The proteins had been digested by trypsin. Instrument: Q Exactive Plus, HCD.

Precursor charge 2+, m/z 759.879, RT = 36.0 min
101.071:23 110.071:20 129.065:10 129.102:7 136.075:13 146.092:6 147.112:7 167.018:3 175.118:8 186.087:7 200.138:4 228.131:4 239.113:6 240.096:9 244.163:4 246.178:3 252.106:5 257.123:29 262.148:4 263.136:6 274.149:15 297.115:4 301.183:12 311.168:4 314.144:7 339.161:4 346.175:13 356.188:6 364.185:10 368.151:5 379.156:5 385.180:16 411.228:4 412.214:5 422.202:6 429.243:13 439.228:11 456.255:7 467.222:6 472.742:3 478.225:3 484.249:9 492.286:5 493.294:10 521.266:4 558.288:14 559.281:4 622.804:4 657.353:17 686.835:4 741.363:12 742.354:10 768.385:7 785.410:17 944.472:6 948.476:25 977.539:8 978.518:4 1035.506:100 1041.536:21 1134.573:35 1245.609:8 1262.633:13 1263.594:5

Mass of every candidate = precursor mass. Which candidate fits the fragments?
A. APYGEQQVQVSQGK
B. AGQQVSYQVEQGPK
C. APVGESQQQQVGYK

B, i.e. AGQQVSYQVEQGPK. b and y ions matched to peaks: 1 for A, 15 for B and 2 for C.

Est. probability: 99%
Peak labels: 101.071 [a2], 129.065 [b2], 129.102 [y1-H2O], 136.075 [immonium Y], 147.112 [y1], 186.087 [int(GQ)], 200.138 [int(QV-CO)], 228.131 [int(QV)], 239.113 [b3-H2O], 240.096 [b3-NH3], 244.163 [y2], 257.123 [b3], 301.183 [y3], 314.144 [int(GQQ)], 356.188 [int(QQV)], 368.151 [b4-NH3], 385.180 [b4], 412.214 [y4-NH3], 429.243 [y4], 456.255 [a5], 467.222 [b5-NH3], 478.225 [int(QVSY)], 484.249 [b5], 558.288 [y5], 559.281 [y10-NH3²⁺], 657.353 [y6], 768.385 [y7-NH3], 785.410 [y7], 948.476 [y8], 1035.506 [y9], 1134.573 [y10], 1245.609 [y11-NH3], 1262.633 [y11]